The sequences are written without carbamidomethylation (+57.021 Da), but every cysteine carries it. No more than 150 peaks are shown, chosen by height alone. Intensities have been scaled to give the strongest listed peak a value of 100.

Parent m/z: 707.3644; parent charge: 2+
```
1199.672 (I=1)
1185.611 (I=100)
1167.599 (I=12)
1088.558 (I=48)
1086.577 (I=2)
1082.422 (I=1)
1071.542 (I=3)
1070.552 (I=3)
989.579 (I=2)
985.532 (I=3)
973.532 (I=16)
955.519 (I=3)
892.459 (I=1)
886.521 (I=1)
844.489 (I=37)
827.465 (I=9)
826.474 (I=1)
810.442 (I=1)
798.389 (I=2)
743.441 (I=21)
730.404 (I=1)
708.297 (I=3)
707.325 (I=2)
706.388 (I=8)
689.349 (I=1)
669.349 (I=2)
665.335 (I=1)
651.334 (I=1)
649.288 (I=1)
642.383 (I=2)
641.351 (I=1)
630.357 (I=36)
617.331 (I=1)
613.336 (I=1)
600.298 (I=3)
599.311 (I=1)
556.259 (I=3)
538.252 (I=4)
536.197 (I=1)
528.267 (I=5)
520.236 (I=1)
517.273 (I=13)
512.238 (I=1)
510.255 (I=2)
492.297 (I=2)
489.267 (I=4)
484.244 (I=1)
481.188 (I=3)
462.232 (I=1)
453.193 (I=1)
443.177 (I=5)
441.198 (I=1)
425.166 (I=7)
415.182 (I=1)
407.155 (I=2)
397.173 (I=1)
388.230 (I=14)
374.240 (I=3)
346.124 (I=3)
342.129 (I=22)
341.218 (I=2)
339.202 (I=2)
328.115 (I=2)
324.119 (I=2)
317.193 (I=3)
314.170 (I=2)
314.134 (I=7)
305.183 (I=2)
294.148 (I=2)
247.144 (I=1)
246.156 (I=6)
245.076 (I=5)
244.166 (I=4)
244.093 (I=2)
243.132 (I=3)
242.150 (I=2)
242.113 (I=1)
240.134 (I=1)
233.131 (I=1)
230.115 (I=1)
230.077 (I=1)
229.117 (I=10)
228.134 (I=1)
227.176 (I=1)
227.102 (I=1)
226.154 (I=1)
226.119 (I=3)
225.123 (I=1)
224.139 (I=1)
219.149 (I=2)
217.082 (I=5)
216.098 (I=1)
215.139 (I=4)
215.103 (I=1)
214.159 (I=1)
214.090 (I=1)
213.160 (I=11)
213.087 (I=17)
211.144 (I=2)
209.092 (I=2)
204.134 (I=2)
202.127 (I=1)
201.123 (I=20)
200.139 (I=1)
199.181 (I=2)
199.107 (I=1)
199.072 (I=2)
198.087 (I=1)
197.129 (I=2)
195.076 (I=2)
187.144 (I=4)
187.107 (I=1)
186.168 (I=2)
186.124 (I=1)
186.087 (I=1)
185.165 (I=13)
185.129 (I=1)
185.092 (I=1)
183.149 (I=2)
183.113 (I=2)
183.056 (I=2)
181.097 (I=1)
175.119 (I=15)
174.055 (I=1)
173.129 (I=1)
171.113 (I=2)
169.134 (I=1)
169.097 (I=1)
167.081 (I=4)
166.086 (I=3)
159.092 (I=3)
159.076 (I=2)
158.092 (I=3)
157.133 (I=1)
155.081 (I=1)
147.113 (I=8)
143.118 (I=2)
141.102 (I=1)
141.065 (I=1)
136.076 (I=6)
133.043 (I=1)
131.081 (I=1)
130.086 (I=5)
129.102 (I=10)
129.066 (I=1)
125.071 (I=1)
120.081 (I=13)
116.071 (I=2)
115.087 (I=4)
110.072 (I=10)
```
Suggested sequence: VEPN[Deamidated]ETILEAAAR (confidence 99%)
Mods: deamidation on N4
Precursor mass error: -0.3 ppm
Cleavages seen: 11 of 12
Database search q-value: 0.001
Ion assignments: 175.119 y1+ | 246.156 y2+ | 317.193 y3+ | 388.230 y4+ | 517.273 y5+ | 630.357 y6+ | 743.441 y7+ | 844.489 y8+ | 973.532 y9+ | 1088.558 y10+ | 1185.611 y11+ | 229.117 b2+ | 441.198 b4+ | 158.092 y1-NH3+ | 613.336 y6-NH3+ | 826.474 y8-H2O+ | 827.465 y8-NH3+ | 955.519 y9-H2O+ | 1070.552 y10-H2O+ | 1071.542 y10-NH3+ | 1167.599 y11-H2O+ | 201.123 a2+ | 185.092 internal PN[Deamidated]-CO | 187.144 internal TI-CO | 197.129 internal TI-H2O | 199.107 internal EP-CO | 199.181 internal IL-CO | 209.092 internal EP-H2O | 213.087 internal PN[Deamidated] | 215.139 internal TI | 217.082 internal N[Deamidated]E-CO | 225.123 internal LE-H2O | 227.102 internal EP | 227.176 internal IL | 243.132 internal LE | 245.076 internal N[Deamidated]E | 314.170 internal LEA | 324.119 internal EPN[Deamidated]-H2O | 328.115 internal N[Deamidated]ET-H2O | 342.129 internal EPN[Deamidated] | 346.124 internal N[Deamidated]ET | 443.177 internal PN[Deamidated]ET | 556.259 internal PN[Deamidated]ETI | 669.349 internal PN[Deamidated]ETIL | 202.127 a2+ M+1 | 214.090 internal PN[Deamidated] M+1

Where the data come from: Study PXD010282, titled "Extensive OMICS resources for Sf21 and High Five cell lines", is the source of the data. Organisms in this study: Spodoptera frugiperda and Trichoplusia ni. Recorded for this sample: strain: Sf21; material: cells; extract: tryptic peptides, high pH reversed-phase prefractionated; method: MaxQuant Andromeda peak list, HCD FTMS. The protein sample was treated with trypsin for digestion. Multiply charged fragments may be listed at their singly charged m/z, since the data were charge-deconvoluted.